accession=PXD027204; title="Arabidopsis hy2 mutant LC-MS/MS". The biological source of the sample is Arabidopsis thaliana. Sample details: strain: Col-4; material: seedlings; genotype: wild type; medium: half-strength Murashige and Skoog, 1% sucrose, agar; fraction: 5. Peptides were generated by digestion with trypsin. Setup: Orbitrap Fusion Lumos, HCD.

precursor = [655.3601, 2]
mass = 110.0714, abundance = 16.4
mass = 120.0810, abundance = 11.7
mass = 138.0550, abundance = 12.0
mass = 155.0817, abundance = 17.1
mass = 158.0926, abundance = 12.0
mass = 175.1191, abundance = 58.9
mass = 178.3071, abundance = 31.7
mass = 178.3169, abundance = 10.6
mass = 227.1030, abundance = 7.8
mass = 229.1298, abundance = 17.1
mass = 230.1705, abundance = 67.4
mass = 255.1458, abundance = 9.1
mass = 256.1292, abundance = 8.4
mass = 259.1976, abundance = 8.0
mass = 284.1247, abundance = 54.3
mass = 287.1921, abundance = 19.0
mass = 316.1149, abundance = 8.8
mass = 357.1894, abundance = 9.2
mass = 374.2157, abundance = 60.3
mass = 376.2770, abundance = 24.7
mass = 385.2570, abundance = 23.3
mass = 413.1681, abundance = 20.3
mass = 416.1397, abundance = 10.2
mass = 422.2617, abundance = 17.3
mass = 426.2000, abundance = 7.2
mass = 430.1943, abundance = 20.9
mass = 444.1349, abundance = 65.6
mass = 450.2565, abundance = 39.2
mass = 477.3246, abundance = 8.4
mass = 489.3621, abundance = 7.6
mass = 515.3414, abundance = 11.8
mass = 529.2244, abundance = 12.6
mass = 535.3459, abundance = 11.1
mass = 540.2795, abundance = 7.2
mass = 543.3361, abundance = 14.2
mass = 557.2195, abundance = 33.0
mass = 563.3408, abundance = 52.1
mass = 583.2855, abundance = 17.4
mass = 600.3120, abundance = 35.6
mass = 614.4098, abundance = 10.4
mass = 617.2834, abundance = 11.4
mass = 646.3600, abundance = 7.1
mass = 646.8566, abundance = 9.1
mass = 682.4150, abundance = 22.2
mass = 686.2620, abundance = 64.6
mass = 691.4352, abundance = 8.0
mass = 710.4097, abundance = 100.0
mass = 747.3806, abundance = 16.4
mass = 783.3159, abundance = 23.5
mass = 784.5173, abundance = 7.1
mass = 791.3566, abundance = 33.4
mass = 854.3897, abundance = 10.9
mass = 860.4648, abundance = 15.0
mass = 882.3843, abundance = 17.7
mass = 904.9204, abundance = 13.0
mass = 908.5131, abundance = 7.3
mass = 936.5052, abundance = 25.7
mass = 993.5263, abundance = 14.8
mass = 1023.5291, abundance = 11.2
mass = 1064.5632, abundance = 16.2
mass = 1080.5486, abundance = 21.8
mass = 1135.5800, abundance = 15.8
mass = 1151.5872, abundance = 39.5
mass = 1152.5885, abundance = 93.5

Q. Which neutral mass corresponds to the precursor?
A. 1308.706 Da; that is (m/z − 1.00728) times 2.

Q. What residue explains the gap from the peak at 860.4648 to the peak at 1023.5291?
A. The gap amounts to 163.0643; the matching residue is tyrosine (Y) at residue mass 163.0633.

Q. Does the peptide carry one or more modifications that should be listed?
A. Yes (a TMT 6/10/11-plex tag on the N-terminus).

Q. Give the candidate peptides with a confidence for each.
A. [TMT6plex]-GYLFPEGAAR [99%]

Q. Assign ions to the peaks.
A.
F immonium 120.0810
y1-NH3 158.0926
y1 175.1191
int(PE) 227.1030
y2-NH3 229.1298
whole tag 230.1705
a1 259.1976
int(PEG) 284.1247
b1 287.1921
y4-NH3 357.1894
y4 374.2157
a2 422.2617
int(PEGAA) 426.2000
b2 450.2565
a3 535.3459
b3 563.3408
y6-NH3 583.2855
y6 600.3120
p-H2O++ 646.3600
p-H2O++ 13C 646.8566
a4 682.4150
b4 710.4097
y7 747.3806
y8 860.4648
a6 908.5131
b6 936.5052
b7 993.5263
y9 1023.5291
b8 1064.5632

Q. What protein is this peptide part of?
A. Monodehydroascorbate reductase 1, peroxisomal (MDAR1, Q9LFA3), residues 53 to 62; number of other genes with the same peptide: 1.